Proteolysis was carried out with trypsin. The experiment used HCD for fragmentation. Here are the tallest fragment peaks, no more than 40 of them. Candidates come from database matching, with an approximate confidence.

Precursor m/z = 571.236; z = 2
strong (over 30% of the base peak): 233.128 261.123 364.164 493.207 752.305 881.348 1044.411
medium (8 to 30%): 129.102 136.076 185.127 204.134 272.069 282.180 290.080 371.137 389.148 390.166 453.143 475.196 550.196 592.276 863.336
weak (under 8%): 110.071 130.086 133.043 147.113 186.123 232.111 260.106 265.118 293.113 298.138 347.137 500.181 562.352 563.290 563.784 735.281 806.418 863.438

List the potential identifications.
PYEC(+57.02)VEC(+57.02)GK (0.85) or something else (0.15)

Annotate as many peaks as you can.
233.128 a2, 881.348 y7, 364.164 y3, 1044.411 y8, 752.305 y6, 261.123 b2, 493.207 y4, 136.076 imm. Y, 592.276 y5, 204.134 y2, 475.196 y4-H2O, 863.336 y7-H2O, 129.102 y1-H2O, 390.166 b3, 389.148 internal EC(+57.02)V, 290.080 internal EC(+57.02), 453.143 internal YEC(+57.02), 272.069 internal EC(+57.02)-H2O, 371.137 internal EC(+57.02)V-H2O, 550.196 b4, 133.043 imm. C(cam), 293.113 internal YE, 147.113 y1, 265.118 internal YE-CO, 260.106 internal C(+57.02)V, 232.111 internal C(+57.02)V-CO, 186.123 y2-H2O, 130.086 y1-NH3, 347.137 y3-NH3, 735.281 y6-NH3

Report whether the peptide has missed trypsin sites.
None.

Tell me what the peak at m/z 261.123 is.
m/z 261.123 is b2: the first 2 residues (PY), charge 1+.

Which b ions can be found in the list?
b2, b3 and b4.